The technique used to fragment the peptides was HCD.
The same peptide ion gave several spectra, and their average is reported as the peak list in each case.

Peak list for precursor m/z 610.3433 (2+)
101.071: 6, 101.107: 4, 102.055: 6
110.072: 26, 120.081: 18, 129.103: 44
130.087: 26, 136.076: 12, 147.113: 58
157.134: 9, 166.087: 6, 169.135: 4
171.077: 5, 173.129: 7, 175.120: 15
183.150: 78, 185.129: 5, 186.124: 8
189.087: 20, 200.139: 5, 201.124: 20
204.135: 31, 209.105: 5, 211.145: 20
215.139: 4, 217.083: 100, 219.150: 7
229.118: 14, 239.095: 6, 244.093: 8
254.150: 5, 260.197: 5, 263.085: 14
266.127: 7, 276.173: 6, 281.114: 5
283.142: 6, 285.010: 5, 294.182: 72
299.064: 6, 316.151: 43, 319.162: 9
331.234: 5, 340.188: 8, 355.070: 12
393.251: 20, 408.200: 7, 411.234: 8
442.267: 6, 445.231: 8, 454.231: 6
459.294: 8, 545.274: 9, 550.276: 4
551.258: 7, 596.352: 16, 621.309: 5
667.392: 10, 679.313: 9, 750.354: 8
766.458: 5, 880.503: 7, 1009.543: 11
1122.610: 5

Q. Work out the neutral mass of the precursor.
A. 1218.672 Da, the result of (m/z minus 1.00728) times 2.

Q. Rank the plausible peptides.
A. PIENVAHQALK [secure]

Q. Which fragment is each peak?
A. {"101.071": "imm. Q", "101.107": "imm. K", "102.055": "imm. E", "110.072": "imm. H", "129.103": "y1-H2O", "130.087": "y1-NH3", "147.113": "y1", "183.150": "a2", "211.145": "b2", "260.197": "y2", "331.234": "y3", "340.188": "b3", "408.200": "internal AHQA", "442.267": "y4-NH3", "445.231": "b8^2", "454.231": "b4", "459.294": "y4", "596.352": "y5", "667.392": "y6", "766.458": "y7", "880.503": "y8", "1009.543": "y9"}

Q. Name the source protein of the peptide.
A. Aerotaxis receptor (aer, P50466), residues 211 to 221.

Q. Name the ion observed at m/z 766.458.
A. mz=766.458; ion=y7; description=the last 7 residues (VAHQALK), charge 1+

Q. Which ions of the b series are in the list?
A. b2, b3, b4 and b8.

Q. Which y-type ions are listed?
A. y1, y2, y3, y4, y5, y6, y7, y8 and y9.